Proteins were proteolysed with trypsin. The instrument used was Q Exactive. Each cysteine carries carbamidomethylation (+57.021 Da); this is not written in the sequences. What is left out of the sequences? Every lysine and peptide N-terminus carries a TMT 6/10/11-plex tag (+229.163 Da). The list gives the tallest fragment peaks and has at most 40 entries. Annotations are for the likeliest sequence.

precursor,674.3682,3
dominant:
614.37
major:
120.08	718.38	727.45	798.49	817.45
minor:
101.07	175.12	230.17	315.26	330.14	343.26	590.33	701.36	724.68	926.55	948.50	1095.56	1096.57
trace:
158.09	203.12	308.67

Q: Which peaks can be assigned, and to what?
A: 101.07: Q immonium | 120.08: F immonium | 158.09: y1-NH3 | 175.12: y1 | 230.17: cleaved tag | 315.26: a1 | 330.14: internal QNS | 343.26: b1 | 590.33: y5 | 614.37: b4 | 701.36: y6-NH3 | 718.38: y6 | 727.45: b5 | 798.49: b6 | 817.45: y7 | 926.55: b7 | 948.50: y8 | 1095.56: y9 | 1096.57: y9 iso1

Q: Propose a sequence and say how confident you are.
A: IVGDLAQFMVQNSLTR
Match confidence: 0.99

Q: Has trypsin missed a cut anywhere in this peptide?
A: None.

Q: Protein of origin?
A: Pyruvate carboxylase (pcxa, A0A0R4IFJ4), residues 915 to 930.